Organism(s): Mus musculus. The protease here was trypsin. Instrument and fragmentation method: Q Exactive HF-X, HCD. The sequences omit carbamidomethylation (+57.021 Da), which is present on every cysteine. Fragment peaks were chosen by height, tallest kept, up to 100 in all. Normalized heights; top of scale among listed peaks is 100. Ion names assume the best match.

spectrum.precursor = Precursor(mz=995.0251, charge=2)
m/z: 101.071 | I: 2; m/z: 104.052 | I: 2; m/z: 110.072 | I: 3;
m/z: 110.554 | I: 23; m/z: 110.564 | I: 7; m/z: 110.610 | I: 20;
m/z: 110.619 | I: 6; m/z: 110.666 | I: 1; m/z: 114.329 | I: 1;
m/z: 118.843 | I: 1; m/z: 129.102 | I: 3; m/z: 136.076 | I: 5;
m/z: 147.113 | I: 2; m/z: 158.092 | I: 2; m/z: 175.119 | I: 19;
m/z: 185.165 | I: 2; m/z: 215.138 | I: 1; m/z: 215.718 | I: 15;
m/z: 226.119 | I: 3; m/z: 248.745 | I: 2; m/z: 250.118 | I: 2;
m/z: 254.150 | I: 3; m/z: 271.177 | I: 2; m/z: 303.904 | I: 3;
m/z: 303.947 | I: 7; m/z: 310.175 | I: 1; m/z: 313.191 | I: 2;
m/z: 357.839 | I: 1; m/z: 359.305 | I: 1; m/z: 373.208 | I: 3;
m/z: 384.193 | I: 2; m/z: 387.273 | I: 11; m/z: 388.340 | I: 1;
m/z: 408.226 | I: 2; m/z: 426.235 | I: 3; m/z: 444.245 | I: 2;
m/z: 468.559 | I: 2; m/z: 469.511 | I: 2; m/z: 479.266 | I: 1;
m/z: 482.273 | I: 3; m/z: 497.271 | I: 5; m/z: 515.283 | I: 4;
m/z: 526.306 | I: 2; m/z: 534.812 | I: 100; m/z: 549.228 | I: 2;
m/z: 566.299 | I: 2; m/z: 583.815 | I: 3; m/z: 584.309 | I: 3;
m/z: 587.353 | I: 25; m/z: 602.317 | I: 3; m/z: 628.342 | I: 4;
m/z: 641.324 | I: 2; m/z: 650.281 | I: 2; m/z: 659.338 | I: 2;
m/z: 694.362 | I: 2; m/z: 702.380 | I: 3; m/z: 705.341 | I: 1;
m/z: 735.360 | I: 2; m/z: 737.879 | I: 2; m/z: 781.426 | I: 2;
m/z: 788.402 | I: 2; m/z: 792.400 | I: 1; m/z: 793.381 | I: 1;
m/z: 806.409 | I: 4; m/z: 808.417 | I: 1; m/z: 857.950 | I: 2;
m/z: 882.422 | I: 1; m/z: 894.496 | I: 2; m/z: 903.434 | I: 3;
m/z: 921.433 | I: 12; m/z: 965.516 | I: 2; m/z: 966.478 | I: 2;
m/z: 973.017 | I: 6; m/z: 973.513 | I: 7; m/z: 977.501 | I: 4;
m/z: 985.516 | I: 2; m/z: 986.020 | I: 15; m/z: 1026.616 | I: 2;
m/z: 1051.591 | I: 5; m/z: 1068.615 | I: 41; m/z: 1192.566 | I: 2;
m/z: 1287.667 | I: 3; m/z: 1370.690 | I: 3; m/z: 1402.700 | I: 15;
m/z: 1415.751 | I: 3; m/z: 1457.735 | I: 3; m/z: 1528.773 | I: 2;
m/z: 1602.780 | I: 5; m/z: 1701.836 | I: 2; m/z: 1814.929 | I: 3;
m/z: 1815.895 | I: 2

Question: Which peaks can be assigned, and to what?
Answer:
175.119  y1
387.273  y3
587.353  y5
702.380  y6
1068.615  y9
534.812  y9++
694.362  y12++
737.879  y13++
373.208  b4
444.245  b5
515.283  b6
602.317  b7
659.338  b8
806.409  b9
921.433  b10
1287.667  b13
1402.700  b14
1602.780  b16
1701.836  b17
1814.929  b18
158.092  y1-NH3
271.177  y2-NH3
1051.591  y9-NH3
526.306  y9-NH3++
583.815  y10-NH3++
1457.735  y13-NH3
1528.773  y14-NH3
254.150  b3-H2O
426.235  b5-H2O
497.271  b6-H2O
584.309  b7-H2O
641.324  b8-H2O
788.402  b9-H2O
903.434  b10-H2O
793.381  b16-NH3++
986.020  p-H2O++
215.138  internal TI
482.273  internal DPLR

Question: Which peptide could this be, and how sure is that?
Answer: GTITAASGFDPLRDAEVLR
Confidence: very high, 99%

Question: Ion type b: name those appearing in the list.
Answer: b4, b5, b6, b7, b8, b9, b10, b13, b14, b16, b17 and b18.